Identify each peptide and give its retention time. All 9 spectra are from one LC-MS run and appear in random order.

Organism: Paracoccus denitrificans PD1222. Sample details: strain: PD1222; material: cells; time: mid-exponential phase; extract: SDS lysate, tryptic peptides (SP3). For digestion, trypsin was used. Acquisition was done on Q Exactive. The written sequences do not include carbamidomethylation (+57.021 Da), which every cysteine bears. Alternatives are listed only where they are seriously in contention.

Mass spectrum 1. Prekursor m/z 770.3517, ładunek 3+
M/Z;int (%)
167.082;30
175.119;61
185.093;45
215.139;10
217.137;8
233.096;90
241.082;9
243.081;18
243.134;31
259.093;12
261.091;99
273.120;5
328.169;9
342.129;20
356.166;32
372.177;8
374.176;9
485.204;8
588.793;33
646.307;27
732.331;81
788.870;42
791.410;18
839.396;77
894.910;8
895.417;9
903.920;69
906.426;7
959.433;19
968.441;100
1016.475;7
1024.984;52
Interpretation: EMIEETLGDDNRDTGVMLDR
How sure: 99%
Annotation:
175.119 → y1
215.139 → internal TL
233.096 → a2
241.082 → internal EE-H2O
243.081 → b2-H2O
243.134 → internal IE
259.093 → internal EE
261.091 → b2
273.120 → y2-NH3
356.166 → b3-H2O
372.177 → internal IEE
374.176 → b3
485.204 → b4-H2O
588.793 → y10(2+)
646.307 → y11(2+)
732.331 → y13(2+)
788.870 → y14(2+)
791.410 → y7
839.396 → y15(2+)
894.910 → y16-H2O(2+)
895.417 → y16-H2O(2+) M+1
903.920 → y16(2+)
959.433 → y17-H2O(2+)
968.441 → y17(2+)
1016.475 → y18-NH3(2+)
1024.984 → y18(2+)
RT (min): 65.0

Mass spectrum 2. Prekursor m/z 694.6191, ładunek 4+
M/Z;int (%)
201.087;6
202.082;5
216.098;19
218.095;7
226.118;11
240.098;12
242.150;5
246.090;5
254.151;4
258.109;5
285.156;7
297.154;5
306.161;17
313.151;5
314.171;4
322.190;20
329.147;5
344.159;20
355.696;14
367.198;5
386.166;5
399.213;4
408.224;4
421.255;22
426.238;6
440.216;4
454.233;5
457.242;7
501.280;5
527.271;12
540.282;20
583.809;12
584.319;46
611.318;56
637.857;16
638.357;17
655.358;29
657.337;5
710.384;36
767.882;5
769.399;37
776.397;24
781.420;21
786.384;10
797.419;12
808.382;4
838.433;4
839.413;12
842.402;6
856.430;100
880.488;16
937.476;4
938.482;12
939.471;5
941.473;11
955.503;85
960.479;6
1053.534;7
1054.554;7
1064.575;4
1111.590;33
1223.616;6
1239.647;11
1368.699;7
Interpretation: VAPGASLNAVSQQLAEQGVVSNAYVFR
How sure: 99%
Annotation:
201.087 → internal AE
202.082 → internal SN
216.098 → internal SQ
226.118 → internal APG
240.098 → internal EQ-H2O
242.150 → internal QL
258.109 → internal EQ
285.156 → internal NAV
297.154 → internal APGA
313.151 → internal PGAS
314.171 → internal LAE
322.190 → y2
329.147 → internal AEQ
344.159 → internal SQQ
386.166 → internal AEQG
421.255 → y3
457.242 → internal SQQL
584.319 → y4
611.318 → y11-H2O(2+)
655.358 → y5
710.384 → b8
769.399 → y6
781.420 → b9
856.430 → y7
880.488 → b10
939.471 → y17-H2O(2+)
955.503 → y8
1111.590 → y10
1239.647 → y11
1368.699 → y12
RT (min): 105.5

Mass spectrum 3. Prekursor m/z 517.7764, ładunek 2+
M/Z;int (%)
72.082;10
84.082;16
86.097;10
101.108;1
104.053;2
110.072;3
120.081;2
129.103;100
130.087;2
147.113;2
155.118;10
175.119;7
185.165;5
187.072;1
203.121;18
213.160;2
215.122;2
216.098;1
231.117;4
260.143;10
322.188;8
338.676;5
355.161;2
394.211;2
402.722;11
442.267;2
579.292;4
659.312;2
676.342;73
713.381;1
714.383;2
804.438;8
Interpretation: VMKPGAEFR
How sure: 99%
Annotation:
72.082 → immonium V
84.082 → immonium K-NH3
101.108 → immonium K
104.053 → immonium M
120.081 → immonium F
175.119 → y1
203.121 → a2
231.117 → b2
260.143 → internal MK
322.188 → y2
338.676 → y6(2+)
355.161 → internal PGAE
394.211 → y7-NH3(2+)
402.722 → y7(2+)
579.292 → y5
659.312 → y6-NH3
676.342 → y6
804.438 → y7
RT (min): 22.1

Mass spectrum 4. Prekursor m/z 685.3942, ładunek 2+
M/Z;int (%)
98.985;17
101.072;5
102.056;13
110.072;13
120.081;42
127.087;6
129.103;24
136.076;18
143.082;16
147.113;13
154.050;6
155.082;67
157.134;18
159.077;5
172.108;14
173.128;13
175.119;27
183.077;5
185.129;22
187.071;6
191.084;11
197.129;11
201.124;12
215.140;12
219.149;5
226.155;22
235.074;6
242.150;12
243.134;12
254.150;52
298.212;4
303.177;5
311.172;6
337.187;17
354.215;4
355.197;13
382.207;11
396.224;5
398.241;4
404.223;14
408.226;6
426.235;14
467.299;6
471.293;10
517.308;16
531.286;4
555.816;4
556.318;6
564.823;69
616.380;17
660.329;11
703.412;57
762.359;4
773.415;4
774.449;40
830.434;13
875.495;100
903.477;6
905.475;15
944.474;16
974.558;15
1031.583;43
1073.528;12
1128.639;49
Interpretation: AGLPGVTASVLTQR
How sure: 99%
Annotation:
101.072 → a2
127.087 → internal PG-CO
155.082 → internal PG
159.077 → internal AS
173.128 → internal VT-CO
175.119 → y1
197.129 → internal LT-H2O
201.124 → internal VT
215.140 → internal LT
242.150 → b3
254.150 → internal PGV
303.177 → y2
355.197 → internal PGVT
396.224 → b5
404.223 → y3
426.235 → internal PGVTA
517.308 → y4
555.816 → y11-H2O(2+)
556.318 → y11-H2O(2+) M+1
564.823 → y11(2+)
616.380 → y5
703.412 → y6
774.449 → y7
875.495 → y8
974.558 → y9
1031.583 → y10
1128.639 → y11
RT (min): 71.3

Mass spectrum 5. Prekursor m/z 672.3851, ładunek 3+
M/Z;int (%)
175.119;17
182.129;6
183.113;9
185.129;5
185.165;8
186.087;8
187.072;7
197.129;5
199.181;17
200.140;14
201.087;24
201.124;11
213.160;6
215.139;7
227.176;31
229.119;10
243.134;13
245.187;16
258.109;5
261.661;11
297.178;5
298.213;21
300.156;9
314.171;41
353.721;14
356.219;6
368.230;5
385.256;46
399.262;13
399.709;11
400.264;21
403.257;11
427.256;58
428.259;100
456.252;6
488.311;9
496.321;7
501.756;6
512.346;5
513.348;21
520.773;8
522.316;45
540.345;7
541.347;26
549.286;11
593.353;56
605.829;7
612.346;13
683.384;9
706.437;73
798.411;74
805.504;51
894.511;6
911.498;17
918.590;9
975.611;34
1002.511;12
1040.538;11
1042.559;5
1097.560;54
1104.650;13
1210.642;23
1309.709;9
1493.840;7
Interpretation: VRDVAAADLEGLVLAHPLR
How sure: 99%
Annotation:
175.119 → y1
185.129 → internal LA
185.165 → internal LV-CO
187.072 → internal AD
201.124 → internal DL-CO
213.160 → internal LV
215.139 → internal LE-CO
229.119 → internal DL
243.134 → internal LE
258.109 → internal AAD
261.661 → y4(2+)
297.178 → y5(2+)
300.156 → internal ADL
353.721 → y6(2+)
368.230 → y3-NH3
385.256 → y3
399.709 → b8(2+)
403.257 → y7(2+)
456.252 → b9(2+)
488.311 → y9(2+)
520.773 → b10(2+)
522.316 → y4
549.286 → b11(2+)
593.353 → y5
605.829 → b12(2+)
612.346 → b6
683.384 → b7
706.437 → y6
798.411 → b8
805.504 → y7
911.498 → b9
918.590 → y8
975.611 → y9
1040.538 → b10
1097.560 → b11
1104.650 → y10
1210.642 → b12
1309.709 → b13
1493.840 → b15
RT (min): 89.2

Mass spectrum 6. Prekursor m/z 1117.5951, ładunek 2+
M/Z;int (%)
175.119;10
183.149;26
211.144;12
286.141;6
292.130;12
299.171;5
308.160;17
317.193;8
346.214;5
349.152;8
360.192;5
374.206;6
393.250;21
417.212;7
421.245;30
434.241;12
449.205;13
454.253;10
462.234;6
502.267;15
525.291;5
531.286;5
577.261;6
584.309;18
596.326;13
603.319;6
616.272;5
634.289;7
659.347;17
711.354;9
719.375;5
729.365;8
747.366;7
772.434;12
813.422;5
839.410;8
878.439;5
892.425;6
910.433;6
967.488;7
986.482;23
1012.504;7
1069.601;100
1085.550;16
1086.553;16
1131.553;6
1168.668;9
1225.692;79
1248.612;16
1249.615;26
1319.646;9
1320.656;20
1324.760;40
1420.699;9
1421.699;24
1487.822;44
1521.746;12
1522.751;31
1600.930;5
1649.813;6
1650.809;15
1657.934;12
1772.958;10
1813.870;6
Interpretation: GAYGLDGLYVGVPTVIGAGGIER
How sure: 99%
Annotation:
175.119 → y1
286.141 → internal GLD
292.130 → b3
299.171 → internal IGAG
349.152 → b4
434.241 → a5
449.205 → internal YGLD
462.234 → b5
531.286 → y5
577.261 → b6
584.309 → y6-H2O
616.272 → b7-H2O
634.289 → b7
659.347 → y7
719.375 → a8
729.365 → b8-H2O
747.366 → b8
772.434 → y8
892.425 → b9-H2O
910.433 → b9
1069.601 → y11
1168.668 → y12
1225.692 → y13
1324.760 → y14
1487.822 → y15
1657.934 → y17
1772.958 → y18
RT (min): 114.4

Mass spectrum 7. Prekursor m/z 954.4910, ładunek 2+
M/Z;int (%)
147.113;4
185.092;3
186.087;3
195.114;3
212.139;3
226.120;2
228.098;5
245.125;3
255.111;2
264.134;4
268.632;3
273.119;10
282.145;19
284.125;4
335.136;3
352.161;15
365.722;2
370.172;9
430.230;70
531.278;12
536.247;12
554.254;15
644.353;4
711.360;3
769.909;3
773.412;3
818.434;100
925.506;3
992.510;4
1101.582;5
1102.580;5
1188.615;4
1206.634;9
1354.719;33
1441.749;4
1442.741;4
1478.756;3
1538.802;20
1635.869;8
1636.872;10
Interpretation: GAGSPPSPGVTNLELTPGEK
How sure: 99%
Annotation:
147.113 → y1
185.092 → internal SP
186.087 → b3
195.114 → internal PP
245.125 → a4
255.111 → b4-H2O
264.134 → internal SPP-H2O
273.119 → b4
282.145 → internal SPP
284.125 → internal PGE
352.161 → b5-H2O
370.172 → b5
430.230 → y4
531.278 → y5
536.247 → b7-H2O
554.254 → b7
644.353 → y6
769.909 → y15(2+)
773.412 → y7
818.434 → y16(2+)
1101.582 → y10
1102.580 → y10 M+1
1354.719 → y13
1441.749 → y14
1442.741 → y14 M+1
1478.756 → b16
1538.802 → y15
1635.869 → y16
1636.872 → y16 M+1
RT (min): 59.5

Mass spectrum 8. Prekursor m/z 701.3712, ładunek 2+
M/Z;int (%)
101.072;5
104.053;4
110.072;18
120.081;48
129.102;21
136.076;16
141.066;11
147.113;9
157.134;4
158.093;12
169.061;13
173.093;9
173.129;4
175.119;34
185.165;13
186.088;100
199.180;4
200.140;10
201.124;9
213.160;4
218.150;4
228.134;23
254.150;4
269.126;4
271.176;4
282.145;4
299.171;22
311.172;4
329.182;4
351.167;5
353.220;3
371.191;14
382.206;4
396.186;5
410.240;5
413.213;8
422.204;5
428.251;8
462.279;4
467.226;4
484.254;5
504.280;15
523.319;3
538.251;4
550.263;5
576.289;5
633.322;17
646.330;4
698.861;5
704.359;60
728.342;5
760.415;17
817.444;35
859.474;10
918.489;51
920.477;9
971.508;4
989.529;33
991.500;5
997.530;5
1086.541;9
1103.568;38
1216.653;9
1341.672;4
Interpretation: ANLNATIAESLER
How sure: 99%
Annotation:
158.093 → a2
169.061 → b2-NH3
173.093 → internal AT
173.129 → internal SL-CO
175.119 → y1
186.088 → b2
200.140 → internal NL-CO
201.124 → internal SL
228.134 → internal NL
271.176 → a3
282.145 → b3-NH3
299.171 → b3
396.186 → b4-NH3
413.213 → b4
467.226 → b5-NH3
484.254 → b5
504.280 → y4
633.322 → y5
704.359 → y6
817.444 → y7
918.489 → y8
971.508 → y9-H2O
989.529 → y9
1086.541 → y10-NH3
1103.568 → y10
1216.653 → y11
RT (min): 67.6

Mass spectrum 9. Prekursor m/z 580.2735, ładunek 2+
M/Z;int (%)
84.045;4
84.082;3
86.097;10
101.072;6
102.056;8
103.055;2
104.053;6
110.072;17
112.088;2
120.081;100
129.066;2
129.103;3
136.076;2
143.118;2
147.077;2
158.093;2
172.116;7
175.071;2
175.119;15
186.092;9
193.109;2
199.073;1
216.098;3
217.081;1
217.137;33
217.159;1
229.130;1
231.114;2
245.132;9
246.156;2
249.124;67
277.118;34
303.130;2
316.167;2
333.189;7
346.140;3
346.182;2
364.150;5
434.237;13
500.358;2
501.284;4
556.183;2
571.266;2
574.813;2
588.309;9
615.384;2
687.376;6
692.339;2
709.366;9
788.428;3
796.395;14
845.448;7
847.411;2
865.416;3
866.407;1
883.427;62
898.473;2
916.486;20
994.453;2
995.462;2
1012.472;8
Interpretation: FESSQFTSAR
How sure: 99%
Annotation:
84.045 → immonium E-H2O
101.072 → immonium Q
102.056 → immonium E
112.088 → immonium R-NH3
120.081 → immonium F
147.077 → internal SS-CO
158.093 → y1-NH3
175.071 → internal SS
175.119 → y1
199.073 → internal ES-H2O
216.098 → internal SQ
217.081 → internal ES
229.130 → y2-NH3
246.156 → y2
249.124 → a2
277.118 → b2
303.130 → internal SSQ
333.189 → y3
346.140 → b3-H2O
346.182 → y6-H2O(2+)
364.150 → b3
434.237 → y4
571.266 → precursor-H2O(2+)
692.339 → y6-NH3
709.366 → y6
796.395 → y7
865.416 → y8-H2O
866.407 → y8-NH3
883.427 → y8
994.453 → y9-H2O
995.462 → y9-H2O M+1
1012.472 → y9
Looks chimeric with: MIAGTVSPTAGR, 2+, precursor 580.81. Ions: b2 245.132, b3 316.167, y6 588.309, y7 687.376, y8 788.428, y9 845.448, y10 916.486
RT (min): 29.6